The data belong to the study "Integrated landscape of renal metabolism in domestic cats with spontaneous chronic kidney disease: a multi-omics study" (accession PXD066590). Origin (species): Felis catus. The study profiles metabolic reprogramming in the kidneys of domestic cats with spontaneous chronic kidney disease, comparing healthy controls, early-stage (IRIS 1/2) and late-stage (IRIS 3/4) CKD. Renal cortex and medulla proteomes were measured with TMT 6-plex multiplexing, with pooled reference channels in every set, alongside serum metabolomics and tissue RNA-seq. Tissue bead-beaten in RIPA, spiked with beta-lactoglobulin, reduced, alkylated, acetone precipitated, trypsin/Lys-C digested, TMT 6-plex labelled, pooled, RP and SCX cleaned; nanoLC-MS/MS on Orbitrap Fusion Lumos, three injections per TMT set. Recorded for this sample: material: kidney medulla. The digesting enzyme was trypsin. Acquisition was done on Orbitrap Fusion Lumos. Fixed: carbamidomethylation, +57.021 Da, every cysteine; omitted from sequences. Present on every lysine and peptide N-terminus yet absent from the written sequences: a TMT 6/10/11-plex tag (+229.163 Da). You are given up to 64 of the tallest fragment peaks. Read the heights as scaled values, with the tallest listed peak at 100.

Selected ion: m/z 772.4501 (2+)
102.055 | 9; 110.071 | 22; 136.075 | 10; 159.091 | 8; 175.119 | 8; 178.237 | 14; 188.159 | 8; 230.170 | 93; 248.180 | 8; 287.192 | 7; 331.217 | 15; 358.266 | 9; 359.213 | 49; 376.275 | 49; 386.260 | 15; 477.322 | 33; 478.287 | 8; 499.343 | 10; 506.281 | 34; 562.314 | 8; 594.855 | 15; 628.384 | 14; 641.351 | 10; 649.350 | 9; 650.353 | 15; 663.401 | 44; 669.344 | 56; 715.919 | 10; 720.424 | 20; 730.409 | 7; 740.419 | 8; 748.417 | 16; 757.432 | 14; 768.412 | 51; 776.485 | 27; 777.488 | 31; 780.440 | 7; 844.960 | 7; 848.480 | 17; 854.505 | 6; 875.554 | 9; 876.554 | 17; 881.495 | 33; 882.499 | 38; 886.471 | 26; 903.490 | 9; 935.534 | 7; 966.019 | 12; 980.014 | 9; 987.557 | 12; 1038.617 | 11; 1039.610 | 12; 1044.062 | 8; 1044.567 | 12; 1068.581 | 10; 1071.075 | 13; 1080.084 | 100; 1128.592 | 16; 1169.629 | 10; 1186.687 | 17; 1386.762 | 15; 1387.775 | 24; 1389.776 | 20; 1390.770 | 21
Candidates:
#1 EFYVLWTK (near certain, 99%)
Modified residues: only the fixed ones | Molecular formula: C71[13C]8H116N12[15N]2O17 | Calculated monoisotopic mass: 1542.8852 Da | Error: +0.3 ppm | Neutral mass: 1542.886 Da
Marked peaks: 376.275 y_1, 477.322 y_2, 663.401 y_3, 776.485 y_4, 875.554 y_5, 1038.617 y_6, 359.213 b_1, 506.281 b_2, 669.344 b_3, 768.412 b_4, 881.495 b_5, 358.266 y_1-H2O, 331.217 a_1, 478.287 a_2, 641.351 a_3, 740.419 a_4, 102.055 imm. E, 136.075 imm. Y, 159.091 imm. W, 230.170 intact tag